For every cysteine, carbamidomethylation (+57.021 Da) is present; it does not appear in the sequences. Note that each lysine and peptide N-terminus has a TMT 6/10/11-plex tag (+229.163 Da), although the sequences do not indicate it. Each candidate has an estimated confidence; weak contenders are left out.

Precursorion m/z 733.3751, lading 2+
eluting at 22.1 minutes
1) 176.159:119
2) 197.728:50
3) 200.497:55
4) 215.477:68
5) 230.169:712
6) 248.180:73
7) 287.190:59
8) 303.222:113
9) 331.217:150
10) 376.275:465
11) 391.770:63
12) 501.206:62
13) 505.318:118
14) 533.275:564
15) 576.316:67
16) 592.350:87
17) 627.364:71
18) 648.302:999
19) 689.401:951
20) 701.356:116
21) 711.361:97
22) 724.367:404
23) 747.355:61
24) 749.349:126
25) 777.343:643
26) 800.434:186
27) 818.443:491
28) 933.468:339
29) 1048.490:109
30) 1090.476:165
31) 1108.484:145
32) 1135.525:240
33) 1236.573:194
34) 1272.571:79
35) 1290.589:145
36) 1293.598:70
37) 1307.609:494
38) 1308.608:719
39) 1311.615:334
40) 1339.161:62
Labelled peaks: 648.302 (b4) | 689.401 (y4) | 230.169 (whole tag) | 777.343 (b5) | 533.275 (b3) | 818.443 (y5) | 376.275 (y1) | 724.367 (precursor-H2O++) | 933.468 (y6) | 1135.525 (y8) | 800.434 (y5-H2O) | 1090.476 (b8) | 331.217 (b1) | 749.349 (a5) | 505.318 (y2) | 303.222 (a1) | 1048.490 (y7) | 592.350 (y3)
Match: TSDDEPSEK (99%)
Share of listed intensity explained: 68% | Backbone bonds with an ion: 8 of 8 | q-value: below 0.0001 | From protein: Fructose-1,6-bisphosphatase isozyme 2 (FBP2, A0ABI7WG32) | Position in protein: 143-151 | Protein's organism: Felis catus | Observed mass: 1464.736 Da | Residues whose order the peaks leave open: none

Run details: The sample was obtained from Felis catus. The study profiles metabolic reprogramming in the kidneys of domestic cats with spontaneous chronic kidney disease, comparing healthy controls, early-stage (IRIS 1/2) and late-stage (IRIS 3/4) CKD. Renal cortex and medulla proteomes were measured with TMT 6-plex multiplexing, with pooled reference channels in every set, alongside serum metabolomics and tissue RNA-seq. Recorded for this sample: material: kidney cortex. Proteins were digested with trypsin. Spectrometer: Orbitrap Fusion Lumos.